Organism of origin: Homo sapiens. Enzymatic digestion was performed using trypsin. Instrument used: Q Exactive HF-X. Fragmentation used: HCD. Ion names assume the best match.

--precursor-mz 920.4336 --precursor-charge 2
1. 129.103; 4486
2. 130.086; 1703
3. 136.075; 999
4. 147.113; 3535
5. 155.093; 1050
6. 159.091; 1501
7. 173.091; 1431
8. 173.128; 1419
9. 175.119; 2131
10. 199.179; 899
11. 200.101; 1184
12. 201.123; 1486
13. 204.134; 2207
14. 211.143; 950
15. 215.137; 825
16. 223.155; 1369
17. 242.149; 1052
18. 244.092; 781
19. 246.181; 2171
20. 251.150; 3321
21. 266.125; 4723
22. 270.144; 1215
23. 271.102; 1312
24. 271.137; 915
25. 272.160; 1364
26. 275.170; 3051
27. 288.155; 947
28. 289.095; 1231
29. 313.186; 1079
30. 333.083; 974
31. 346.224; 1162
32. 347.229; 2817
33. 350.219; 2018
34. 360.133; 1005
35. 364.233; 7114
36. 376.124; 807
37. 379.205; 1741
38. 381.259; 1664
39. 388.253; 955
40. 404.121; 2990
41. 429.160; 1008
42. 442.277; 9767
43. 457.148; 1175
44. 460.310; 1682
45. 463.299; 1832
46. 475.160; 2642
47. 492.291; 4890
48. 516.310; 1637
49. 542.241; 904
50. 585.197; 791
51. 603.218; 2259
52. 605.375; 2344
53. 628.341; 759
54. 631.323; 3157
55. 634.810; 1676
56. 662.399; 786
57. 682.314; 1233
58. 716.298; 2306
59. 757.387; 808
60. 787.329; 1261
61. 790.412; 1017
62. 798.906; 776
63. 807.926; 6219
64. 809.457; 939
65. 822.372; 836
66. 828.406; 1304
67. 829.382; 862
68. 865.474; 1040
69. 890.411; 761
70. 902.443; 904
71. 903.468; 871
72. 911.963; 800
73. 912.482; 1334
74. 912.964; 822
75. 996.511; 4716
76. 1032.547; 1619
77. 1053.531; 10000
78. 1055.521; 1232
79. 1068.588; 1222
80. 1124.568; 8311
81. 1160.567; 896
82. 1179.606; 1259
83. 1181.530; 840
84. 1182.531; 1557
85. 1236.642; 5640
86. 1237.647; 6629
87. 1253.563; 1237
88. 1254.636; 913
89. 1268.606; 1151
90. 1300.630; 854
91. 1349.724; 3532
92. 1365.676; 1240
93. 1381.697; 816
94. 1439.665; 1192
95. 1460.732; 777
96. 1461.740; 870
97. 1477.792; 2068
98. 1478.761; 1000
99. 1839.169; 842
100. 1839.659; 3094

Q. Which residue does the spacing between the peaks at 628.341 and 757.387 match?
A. A gap of 129.046 fits glutamate (E), residue mass 129.043.

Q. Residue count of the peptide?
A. Peptide length = 20 residues.

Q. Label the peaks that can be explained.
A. {"175.119": "y1 +R", "442.277": "y4 +PLG", "628.341": "y6 +AD", "757.387": "y7 +E", "828.406": "y8 +A", "996.511": "y10 +PA", "1053.531": "y11 +G", "1124.568": "y12 +A", "1237.647": "y13 +L", "333.083": "b4", "404.121": "b5 +A", "475.160": "b6 +A", "603.218": "b7 +Q", "716.298": "b8 +L", "787.329": "b9 +A", "457.148": "b6-H2O", "585.197": "b7-H2O", "200.101": "internal GAA", "242.149": "internal LAG", "271.137": "internal AAQ", "289.095": "internal CGGA", "313.186": "internal AQL"}

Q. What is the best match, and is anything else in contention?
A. DCGGAAQLAGPAAEADPLGR, 99%
Likely interfering peptide: LLHQLGFSDEQILTVK, charge 2, m/z 921.01; its peaks: y1 147.113, y2 246.181, y3 347.229, b3 364.233, y4 460.310, b4 492.291, b5 605.375, b6 662.399, y11 1236.642, y12 1349.724, y13 1477.792